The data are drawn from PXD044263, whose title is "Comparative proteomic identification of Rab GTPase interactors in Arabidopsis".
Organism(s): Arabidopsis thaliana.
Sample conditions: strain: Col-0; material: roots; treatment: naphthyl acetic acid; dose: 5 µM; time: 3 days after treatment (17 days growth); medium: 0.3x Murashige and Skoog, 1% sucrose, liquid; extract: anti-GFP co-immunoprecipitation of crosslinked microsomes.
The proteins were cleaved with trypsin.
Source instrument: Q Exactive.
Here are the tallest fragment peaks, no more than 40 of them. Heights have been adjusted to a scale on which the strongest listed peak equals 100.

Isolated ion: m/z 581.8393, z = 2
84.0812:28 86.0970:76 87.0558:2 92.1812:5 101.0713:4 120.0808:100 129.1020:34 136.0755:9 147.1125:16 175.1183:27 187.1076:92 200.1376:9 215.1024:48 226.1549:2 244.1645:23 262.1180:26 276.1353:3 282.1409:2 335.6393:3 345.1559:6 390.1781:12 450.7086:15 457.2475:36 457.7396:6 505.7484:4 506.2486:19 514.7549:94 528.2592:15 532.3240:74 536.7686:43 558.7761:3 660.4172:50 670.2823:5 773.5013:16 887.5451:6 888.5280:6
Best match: AGFNIKPLFR
Estimated probability: 99%
Molecular formula: C56H87N15O12
Intensity explained: 46%
Bond coverage: 5 of 9
Observed mass: 1161.664 Da
Order not shown by the fragments: A1-F3, P7-F9
Ion assignments: 120.0808 imm F, 86.0970 imm L/I, 532.3240 y4, 660.4172 y5, 84.0812 imm K-NH3, 175.1183 y1, 262.1180 FN internal, 773.5013 y6, 390.1781 b4, 887.5451 y7, 101.0713 a2, 276.1353 b3, 87.0558 imm N, 226.1549 KP internal